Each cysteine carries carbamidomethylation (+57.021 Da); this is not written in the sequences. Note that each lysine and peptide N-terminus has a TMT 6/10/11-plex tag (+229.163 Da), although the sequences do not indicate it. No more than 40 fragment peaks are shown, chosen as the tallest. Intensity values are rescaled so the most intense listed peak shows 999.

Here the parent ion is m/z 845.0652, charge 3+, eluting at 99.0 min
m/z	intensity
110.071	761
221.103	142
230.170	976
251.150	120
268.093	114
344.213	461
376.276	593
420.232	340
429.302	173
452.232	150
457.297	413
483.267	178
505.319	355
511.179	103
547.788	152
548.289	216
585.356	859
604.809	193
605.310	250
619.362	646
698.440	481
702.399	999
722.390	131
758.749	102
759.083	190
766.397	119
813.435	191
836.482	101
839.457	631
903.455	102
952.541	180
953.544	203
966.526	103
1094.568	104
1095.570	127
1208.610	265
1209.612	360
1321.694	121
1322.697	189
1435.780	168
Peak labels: 110.071 is Imm-H | 230.170 is whole tag | 251.150 is int(IH) | 344.213 is b(1) | 376.276 is y(1) | 420.232 is y(5)-CH4SO++ | 429.302 is a(2) | 452.232 is y(5)++ | 457.297 is b(2) | 505.319 is y(2) | 585.356 is b(3) | 619.362 is y(3) | 698.440 is b(4) | 702.399 is y(4)-CH4SO | 766.397 is y(4) | 839.457 is y(5)-CH4SO | 903.455 is y(5) | 952.541 is y(6)-CH4SO | 953.544 is y(6)-CH4SO M+1
Putative peptide: NLQLS[Phospho]S[Phospho]EENIIHM[Oxidation]NEK
Certainty: 99%
Calculated mass: 2532.1738 Da; Error: -0.0 ppm; Cleavages seen: 9 of 15; Source protein: Uncharacterized protein (PF3D7_1344700, A0A5K1K8X4); Position in protein: 856-871; Measured neutral mass: 2532.174 Da

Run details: Source species: Plasmodium falciparum 3D7. Sample details: strain: 3D7 DiCre PP7-HA:loxP; material: schizonts (saponin-lysed parasite pellet); medium: RPMI 1640 with Albumax II in human erythrocytes; extract: SMOAC phosphopeptide enrichment, basic reversed-phase fractionation; tmt channels: vehicle (DMSO) vs rapamycin-induced PP7 disruption, 5 each; fraction: fraction 4. The sample was digested using trypsin. Spectra from Orbitrap Eclipse, fragmentation method HCD.